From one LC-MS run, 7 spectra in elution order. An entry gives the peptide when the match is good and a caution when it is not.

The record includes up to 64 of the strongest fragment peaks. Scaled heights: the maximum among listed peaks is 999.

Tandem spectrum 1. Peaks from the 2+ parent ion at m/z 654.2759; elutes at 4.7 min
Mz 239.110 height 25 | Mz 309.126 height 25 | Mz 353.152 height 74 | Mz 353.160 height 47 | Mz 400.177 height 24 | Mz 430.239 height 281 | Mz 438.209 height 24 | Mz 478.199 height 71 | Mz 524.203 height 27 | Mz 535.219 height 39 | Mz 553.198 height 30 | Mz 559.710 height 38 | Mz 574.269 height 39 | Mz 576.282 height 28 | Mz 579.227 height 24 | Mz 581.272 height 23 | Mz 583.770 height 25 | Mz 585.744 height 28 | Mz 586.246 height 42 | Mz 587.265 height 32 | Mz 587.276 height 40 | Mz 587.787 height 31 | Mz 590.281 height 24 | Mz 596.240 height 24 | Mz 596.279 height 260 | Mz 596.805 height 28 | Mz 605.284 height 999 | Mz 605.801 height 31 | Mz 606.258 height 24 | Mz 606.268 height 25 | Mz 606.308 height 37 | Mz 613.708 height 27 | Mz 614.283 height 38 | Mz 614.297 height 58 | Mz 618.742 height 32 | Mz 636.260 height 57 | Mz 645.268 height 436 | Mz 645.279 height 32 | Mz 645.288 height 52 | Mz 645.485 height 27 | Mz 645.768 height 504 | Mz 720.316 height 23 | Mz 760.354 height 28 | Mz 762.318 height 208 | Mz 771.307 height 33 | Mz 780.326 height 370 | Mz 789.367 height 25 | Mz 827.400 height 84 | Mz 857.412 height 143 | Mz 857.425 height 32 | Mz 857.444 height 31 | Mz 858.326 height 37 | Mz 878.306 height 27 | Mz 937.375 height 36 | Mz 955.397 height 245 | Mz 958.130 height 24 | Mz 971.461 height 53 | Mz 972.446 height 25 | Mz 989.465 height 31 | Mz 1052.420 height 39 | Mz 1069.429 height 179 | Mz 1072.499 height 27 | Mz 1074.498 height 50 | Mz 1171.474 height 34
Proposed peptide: HTNPSSSS(+79.97)PGTR, fair; or HTNPSS(+79.97)SSPGTR, speculative; or HTNPSSS(+79.97)SPGTR, speculative
The doubt is over which residue is modified.
Protein's organism: Homo sapiens | Measured neutral mass: 1306.537 Da
Ion assignments (top candidate):
| m/z | ion |
|---|---|
| 605.284 | precursor-98^2 |
| 645.768 | precursor-17^2 |
| 645.268 | precursor-18^2 |
| 780.326 | b8-98 |
| 430.239 | y4 |
| 955.397 | y9 |
| 1069.429 | y10 |
| 857.412 | y9-98 |
| 478.199 | y9^2 |
| 971.461 | y10-98 |
| 353.160 | b3 |
| 535.219 | y10^2 |
| 1052.420 | y10-17 |
| 858.326 | y8 |
| 937.375 | y9-18 |
| 771.307 | y7 |
| 585.744 | y11^2 |
| 760.354 | y8-98 |
| 878.306 | b8 |
| 1072.499 | y11-98 |
| 239.110 | b2 |
| 606.268 | b6-18 |
| 579.227 | y5-18 |

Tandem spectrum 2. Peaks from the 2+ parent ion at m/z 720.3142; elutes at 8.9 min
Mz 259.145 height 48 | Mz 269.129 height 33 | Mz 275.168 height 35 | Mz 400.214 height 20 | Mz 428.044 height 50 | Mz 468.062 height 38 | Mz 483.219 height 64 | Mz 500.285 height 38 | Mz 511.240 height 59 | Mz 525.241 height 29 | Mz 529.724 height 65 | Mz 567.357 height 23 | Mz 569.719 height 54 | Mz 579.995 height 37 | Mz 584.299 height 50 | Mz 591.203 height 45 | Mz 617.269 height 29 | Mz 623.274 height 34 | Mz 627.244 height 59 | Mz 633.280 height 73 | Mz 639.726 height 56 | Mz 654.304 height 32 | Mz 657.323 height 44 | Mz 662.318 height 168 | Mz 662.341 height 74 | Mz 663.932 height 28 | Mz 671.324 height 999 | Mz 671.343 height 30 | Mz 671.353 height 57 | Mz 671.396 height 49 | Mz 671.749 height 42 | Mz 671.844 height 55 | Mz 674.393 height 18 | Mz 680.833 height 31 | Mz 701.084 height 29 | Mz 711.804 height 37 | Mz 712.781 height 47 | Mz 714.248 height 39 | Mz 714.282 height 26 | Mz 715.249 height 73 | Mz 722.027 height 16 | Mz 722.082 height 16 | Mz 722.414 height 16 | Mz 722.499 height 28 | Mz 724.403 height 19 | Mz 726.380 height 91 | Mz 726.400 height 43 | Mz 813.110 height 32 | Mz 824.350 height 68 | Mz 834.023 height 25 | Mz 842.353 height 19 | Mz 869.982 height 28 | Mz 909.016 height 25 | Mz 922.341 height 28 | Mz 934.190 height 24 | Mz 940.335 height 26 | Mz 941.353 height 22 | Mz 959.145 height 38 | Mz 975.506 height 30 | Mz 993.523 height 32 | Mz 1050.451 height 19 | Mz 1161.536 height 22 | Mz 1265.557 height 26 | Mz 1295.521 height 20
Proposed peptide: SSSS(+79.97)ERPEPQQK, tentative; or SSS(+79.97)SERPEPQQK, tentative
The doubt is over which residue is modified.
Protein's organism: Homo sapiens | Measured neutral mass: 1438.614 Da
Ion assignments (top candidate):
| m/z | ion |
|---|---|
| 671.324 | precursor-98^2 |
| 726.380 | y6 |
| 633.280 | y10^2 |
| 483.219 | internal EPQQ |
| 584.299 | y10-98^2 |
| 714.248 | b6 |
| 500.285 | y4 |
| 711.804 | precursor-17^2 |
| 275.168 | y2 |
| 993.523 | y8-18 |
| 922.341 | b8-18 |
| 940.335 | b8 |
| 1265.557 | y10 |

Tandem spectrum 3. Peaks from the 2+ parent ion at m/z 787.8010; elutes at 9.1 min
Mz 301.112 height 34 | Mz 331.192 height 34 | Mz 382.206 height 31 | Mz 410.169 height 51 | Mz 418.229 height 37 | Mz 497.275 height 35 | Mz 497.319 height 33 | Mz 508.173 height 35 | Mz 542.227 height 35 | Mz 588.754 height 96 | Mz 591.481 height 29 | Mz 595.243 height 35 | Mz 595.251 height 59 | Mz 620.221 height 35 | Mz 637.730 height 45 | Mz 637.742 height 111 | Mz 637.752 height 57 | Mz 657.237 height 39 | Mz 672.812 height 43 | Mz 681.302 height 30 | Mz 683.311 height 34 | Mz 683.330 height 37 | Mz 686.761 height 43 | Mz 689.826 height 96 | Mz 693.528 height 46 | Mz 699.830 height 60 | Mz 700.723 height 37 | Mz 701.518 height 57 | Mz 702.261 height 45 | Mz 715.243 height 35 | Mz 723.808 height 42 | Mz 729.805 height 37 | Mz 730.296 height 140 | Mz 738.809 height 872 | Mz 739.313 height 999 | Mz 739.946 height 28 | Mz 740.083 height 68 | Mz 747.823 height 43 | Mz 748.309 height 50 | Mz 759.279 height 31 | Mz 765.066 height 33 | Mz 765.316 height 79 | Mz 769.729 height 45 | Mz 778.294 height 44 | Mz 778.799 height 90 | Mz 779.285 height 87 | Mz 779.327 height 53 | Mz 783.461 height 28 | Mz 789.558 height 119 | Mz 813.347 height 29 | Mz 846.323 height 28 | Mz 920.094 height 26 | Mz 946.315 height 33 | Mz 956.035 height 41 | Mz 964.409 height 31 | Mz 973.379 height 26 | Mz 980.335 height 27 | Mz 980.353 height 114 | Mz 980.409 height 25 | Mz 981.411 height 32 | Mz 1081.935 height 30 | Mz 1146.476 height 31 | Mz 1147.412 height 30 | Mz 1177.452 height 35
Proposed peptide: GNEPGSDRS(+79.97)PS(+79.97)PSK, fair; or GNEPGSDRS(+79.97)PSPS(+79.97)K, speculative
The doubt is over which residue is modified.
Protein's organism: Homo sapiens | Measured neutral mass: 1573.587 Da
Ion assignments (top candidate):
| m/z | ion |
|---|---|
| 739.313 | precursor-98^2+i |
| 738.809 | precursor-98^2 |
| 980.353 | b9 |
| 637.742 | y11^2 |
| 588.754 | y11-98^2 |
| 778.799 | precursor-18^2 |
| 779.285 | precursor-17^2 |
| 595.251 | y5 |
| 702.261 | y12^2 |
| 657.237 | b7 |
| 542.227 | b6 |
| 497.275 | y5-98 |
| 1177.452 | y10 |
| 301.112 | b3 |
| 331.192 | y3 |
| 759.279 | y13^2 |
| 813.347 | b8 |

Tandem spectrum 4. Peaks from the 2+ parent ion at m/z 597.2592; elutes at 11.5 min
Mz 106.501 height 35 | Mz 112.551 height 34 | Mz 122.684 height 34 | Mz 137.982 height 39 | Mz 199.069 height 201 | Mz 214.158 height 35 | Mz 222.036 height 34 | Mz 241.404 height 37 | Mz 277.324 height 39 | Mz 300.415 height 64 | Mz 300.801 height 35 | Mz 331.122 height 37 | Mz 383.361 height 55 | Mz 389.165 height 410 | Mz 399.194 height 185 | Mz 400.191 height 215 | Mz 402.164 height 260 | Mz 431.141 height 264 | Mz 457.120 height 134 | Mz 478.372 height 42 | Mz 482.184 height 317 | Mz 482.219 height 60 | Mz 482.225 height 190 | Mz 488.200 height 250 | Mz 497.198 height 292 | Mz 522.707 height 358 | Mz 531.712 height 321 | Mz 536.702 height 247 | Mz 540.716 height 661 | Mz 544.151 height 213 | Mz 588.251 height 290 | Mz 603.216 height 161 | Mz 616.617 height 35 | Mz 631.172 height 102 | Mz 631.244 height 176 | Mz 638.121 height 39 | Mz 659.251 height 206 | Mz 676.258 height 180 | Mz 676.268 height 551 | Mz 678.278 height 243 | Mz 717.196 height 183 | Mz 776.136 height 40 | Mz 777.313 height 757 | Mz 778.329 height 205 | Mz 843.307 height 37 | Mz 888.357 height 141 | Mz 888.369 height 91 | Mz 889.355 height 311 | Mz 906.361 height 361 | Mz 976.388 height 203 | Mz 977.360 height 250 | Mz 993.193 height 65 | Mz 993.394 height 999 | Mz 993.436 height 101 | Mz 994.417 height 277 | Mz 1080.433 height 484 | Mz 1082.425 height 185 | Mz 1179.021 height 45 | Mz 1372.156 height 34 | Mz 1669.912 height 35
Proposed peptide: LSSETY(+79.97)SQAK, firm
Bonds covered: 5 of 9 | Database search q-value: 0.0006 | Protein's organism: Homo sapiens | Measured neutral mass: 1192.504 Da | Residues the ladder does not order: Y6-K10
Ion assignments:
| m/z | ion |
|---|---|
| 993.394 | y8 |
| 777.313 | y6 |
| 540.716 | y9^2 |
| 676.268 | y5 |
| 1080.433 | y9 |
| 389.165 | y6^2 |
| 906.361 | y7 |
| 531.712 | y9-18^2 |
| 497.198 | y8^2 |
| 588.251 | precursor-18^2 |
| 488.200 | y8-18^2 |
| 659.251 | y5-17 |
| 399.194 | b4-18 |
| 888.357 | y7-18 |

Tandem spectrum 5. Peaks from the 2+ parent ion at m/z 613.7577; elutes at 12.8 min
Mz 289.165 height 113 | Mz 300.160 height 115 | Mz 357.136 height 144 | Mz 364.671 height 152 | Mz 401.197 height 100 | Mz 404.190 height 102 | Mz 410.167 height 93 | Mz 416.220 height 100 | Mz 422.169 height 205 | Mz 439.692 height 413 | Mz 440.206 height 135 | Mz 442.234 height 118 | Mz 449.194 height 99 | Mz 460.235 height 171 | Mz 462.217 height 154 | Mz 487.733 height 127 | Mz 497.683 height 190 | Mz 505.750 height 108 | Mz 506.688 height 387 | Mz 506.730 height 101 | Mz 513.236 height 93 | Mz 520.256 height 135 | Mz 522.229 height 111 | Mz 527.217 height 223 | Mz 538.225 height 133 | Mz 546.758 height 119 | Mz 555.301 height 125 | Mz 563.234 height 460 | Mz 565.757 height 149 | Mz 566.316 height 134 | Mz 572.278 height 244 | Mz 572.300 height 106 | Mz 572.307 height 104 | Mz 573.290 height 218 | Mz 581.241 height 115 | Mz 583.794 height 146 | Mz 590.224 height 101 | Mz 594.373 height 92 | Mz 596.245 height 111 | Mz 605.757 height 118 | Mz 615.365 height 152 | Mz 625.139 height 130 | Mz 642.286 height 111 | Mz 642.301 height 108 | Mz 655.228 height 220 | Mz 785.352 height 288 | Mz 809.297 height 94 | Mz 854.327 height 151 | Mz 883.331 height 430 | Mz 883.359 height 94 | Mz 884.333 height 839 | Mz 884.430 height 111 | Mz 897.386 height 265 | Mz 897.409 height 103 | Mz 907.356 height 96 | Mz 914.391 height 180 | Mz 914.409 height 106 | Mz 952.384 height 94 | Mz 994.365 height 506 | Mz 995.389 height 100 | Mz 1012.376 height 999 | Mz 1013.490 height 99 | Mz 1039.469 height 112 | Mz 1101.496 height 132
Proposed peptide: TIEGSS(+79.97)PADNR, fair; or TIEGS(+79.97)SPADNR, speculative
The doubt is over which residue is modified.
Protein's organism: Homo sapiens | Measured neutral mass: 1225.501 Da
Ion assignments (top candidate):
| m/z | ion |
|---|---|
| 1012.376 | y9 |
| 994.365 | y9-18 |
| 563.234 | y10^2 |
| 883.331 | y8 |
| 506.688 | y9^2 |
| 785.352 | y8-98 |
| 572.278 | y5 |
| 655.228 | b6 |
| 497.683 | y9-18^2 |
| 914.391 | y9-98 |
| 364.671 | y7-98^2 |
| 289.165 | y2 |
| 404.190 | y3 |
| 401.197 | b4 |
| 809.297 | y7-17 |

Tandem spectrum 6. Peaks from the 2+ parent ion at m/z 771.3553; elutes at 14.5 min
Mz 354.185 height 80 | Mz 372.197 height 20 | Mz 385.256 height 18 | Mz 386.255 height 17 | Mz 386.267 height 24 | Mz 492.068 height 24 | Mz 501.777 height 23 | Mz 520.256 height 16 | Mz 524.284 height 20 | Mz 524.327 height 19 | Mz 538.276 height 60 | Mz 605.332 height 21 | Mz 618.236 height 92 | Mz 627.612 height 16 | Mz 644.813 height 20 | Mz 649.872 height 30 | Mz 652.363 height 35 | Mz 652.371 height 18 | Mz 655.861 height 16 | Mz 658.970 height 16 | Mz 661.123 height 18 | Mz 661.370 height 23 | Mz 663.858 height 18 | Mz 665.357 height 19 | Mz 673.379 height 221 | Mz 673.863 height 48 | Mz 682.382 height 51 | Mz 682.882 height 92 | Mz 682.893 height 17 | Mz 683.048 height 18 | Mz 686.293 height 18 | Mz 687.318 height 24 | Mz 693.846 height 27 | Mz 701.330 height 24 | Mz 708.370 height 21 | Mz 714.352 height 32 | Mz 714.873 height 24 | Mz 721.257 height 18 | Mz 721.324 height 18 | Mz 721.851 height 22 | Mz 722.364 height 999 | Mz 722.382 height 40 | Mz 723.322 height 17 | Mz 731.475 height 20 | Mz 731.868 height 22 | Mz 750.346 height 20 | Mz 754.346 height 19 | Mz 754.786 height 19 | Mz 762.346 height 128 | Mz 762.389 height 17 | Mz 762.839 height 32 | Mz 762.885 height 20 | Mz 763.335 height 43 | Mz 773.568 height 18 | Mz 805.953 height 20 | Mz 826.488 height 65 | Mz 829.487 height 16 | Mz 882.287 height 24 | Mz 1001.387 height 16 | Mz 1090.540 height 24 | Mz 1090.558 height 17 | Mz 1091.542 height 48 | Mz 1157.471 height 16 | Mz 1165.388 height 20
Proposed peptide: RQS(+79.97)PS(+79.97)PSTRPIR, fair
Measured neutral mass: 1540.696 Da
Ion assignments:
| m/z | ion |
|---|---|
| 722.364 | precursor-98^2 |
| 762.346 | precursor-18^2 |
| 618.236 | b5-98 |
| 354.185 | b3-98 |
| 826.488 | y7 |
| 763.335 | precursor-17^2+i |
| 762.839 | precursor-17^2 |
| 882.287 | b7-18 |
| 1090.540 | y9 |
| 524.327 | y4-17 |
| 385.256 | y3 |
| 1157.471 | b9 |

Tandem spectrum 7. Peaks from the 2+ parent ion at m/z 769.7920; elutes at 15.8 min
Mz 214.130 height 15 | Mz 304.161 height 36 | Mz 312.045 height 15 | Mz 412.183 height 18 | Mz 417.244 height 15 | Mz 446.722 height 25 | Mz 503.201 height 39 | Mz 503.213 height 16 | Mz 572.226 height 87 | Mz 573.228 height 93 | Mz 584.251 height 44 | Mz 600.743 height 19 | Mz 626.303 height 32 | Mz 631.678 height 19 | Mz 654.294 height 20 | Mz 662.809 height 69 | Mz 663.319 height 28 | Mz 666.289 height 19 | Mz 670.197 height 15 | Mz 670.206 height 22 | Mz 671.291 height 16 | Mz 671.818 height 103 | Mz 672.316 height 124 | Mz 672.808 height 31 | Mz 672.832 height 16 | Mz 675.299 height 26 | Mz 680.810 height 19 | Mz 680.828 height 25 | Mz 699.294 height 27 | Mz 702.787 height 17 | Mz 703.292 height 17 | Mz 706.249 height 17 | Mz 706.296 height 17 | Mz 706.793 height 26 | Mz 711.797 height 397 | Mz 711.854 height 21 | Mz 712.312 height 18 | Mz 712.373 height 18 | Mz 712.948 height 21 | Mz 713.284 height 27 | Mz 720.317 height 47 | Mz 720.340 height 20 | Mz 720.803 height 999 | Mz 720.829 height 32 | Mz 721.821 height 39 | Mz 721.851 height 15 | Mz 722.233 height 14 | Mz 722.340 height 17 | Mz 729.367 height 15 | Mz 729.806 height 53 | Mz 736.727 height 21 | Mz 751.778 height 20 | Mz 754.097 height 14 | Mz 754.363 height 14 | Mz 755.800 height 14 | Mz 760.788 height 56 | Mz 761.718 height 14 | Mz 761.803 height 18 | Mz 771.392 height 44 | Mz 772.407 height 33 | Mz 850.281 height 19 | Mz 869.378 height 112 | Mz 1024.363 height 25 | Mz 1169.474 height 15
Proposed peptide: GREC(+57.02)S(+79.97)PTSS(+79.97)LER, tentative; or GREC(+57.02)S(+79.97)PT(+79.97)SSLER, speculative; or GREC(+57.02)S(+79.97)PTS(+79.97)SLER, speculative
The doubt is over which residue is modified.
Protein's organism: Homo sapiens | Measured neutral mass: 1537.569 Da
Ion assignments (top candidate):
| m/z | ion |
|---|---|
| 720.803 | precursor-98^2 |
| 869.378 | y7 |
| 572.226 | b5-98 |
| 760.788 | precursor-18^2 |
| 584.251 | y4 |
| 771.392 | y7-98 |
| 503.201 | b4 |
| 304.161 | y2 |
| 1024.363 | b9-98 |
| 670.206 | b5 |
| 850.281 | b7-18 |
| 214.130 | b2 |
| 417.244 | y3 |

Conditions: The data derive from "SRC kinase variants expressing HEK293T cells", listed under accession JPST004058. Organism of origin: Homo sapiens. Proteolysis was carried out with trypsin.